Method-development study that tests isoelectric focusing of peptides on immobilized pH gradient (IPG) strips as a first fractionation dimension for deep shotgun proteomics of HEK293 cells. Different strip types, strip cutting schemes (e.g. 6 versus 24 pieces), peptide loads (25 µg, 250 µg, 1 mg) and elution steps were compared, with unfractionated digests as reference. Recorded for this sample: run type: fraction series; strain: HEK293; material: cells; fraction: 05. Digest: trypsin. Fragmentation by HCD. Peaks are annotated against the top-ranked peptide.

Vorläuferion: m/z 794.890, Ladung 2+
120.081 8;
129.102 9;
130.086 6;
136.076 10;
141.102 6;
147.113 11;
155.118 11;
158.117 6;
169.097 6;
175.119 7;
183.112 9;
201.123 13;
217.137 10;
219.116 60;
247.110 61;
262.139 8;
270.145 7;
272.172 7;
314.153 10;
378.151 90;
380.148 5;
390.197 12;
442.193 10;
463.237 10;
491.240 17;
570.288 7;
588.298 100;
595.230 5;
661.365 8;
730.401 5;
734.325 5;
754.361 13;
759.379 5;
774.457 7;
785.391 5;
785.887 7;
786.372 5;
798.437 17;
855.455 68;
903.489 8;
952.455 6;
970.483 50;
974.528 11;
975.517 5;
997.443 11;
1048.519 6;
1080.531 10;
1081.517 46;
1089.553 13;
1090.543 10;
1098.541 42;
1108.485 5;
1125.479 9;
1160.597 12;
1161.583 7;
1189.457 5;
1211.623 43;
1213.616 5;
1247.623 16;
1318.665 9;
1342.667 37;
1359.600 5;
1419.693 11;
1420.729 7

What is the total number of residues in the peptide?
15 residues.

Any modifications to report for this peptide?
Yes, this peptide carries oxidation on M1.

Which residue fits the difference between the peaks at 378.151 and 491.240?
Gap: 113.089 | Match: leucine or isoleucine (L/I) | Residue mass: 113.084

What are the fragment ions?
147.113 (y1), 262.139 (y2), 390.197 (y4), 588.298 (y6), 798.437 (y8), 855.455 (y9), 970.483 (y10), 1211.623 (y12), 1342.667 (y13), 247.110 (b2), 378.151 (b3), 491.240 (b4), 734.325 (b6), 129.102 (y1-H2O), 130.086 (y1-NH3), 570.288 (y6-H2O), 183.112 (b2-CH4SO), 314.153 (b3-CH4SO), 219.116 (a2), 463.237 (a4), 785.887 (precursor-H2O^2+), 786.372 (precursor-NH3^2+), 442.193 (int(PTGAD))

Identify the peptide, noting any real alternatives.
M(+15.99)VMIQDGPLPTGADK (confident, 99%)